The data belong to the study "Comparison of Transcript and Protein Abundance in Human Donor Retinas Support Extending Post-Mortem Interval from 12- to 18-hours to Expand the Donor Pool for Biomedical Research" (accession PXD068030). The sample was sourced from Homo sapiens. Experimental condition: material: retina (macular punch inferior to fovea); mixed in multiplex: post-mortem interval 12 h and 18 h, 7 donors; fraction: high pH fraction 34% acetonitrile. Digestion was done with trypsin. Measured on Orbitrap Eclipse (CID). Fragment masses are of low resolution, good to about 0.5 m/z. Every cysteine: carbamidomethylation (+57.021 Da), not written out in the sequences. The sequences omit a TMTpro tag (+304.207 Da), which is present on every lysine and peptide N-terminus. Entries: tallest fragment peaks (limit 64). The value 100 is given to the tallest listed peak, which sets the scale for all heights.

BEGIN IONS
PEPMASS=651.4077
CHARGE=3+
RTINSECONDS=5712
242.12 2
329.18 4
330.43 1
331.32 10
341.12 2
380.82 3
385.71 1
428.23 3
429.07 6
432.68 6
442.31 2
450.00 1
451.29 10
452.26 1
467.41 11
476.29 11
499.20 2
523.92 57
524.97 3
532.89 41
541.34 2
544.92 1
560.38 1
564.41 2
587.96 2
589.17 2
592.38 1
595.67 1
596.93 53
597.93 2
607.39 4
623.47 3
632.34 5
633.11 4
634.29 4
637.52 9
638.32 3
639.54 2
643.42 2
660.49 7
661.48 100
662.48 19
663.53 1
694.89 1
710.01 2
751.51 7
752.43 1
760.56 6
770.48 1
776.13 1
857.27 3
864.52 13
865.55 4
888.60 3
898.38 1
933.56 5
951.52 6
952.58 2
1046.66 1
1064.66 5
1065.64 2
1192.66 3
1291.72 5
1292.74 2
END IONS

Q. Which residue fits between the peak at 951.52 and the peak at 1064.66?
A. Spacing 113.14 -> leucine or isoleucine (L/I), residue mass 113.08.

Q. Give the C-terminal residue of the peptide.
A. That is lysine (K).

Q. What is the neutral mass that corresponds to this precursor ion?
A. 1951.201 Da, from (m/z − 1.00728) × 3.

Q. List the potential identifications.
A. DFALLSLQVPLK (near certain, 99%)

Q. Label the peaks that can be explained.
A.
m/z 451.29: y1
m/z 564.41: y2
m/z 661.48: y3
m/z 331.32: y3++
m/z 760.56: y4
m/z 380.82: y4++
m/z 888.60: y5
m/z 864.52: b5
m/z 951.52: b6
m/z 476.29: b6++
m/z 1064.66: b7
m/z 532.89: b7++
m/z 1192.66: b8
m/z 596.93: b8++
m/z 1291.72: b9
m/z 643.42: y3-H2O
m/z 933.56: b6-H2O
m/z 467.41: b6-H2O++
m/z 523.92: b7-H2O++
m/z 587.96: b8-H2O++
m/z 637.52: b9-H2O++
m/z 452.26: y1 M+1
m/z 662.48: y3 M+1
m/z 865.55: b5 M+1
m/z 952.58: b6 M+1
m/z 1065.64: b7 M+1
m/z 1292.74: b9 M+1

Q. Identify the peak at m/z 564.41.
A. The peak at m/z 564.41 is y2: the last 2 residues (LK), charge 1+.

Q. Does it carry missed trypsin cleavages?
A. Count: 0.

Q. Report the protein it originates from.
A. Complement C4-A (C4A, P0C0L4), residues 81 to 92 (shared; other genes: 1).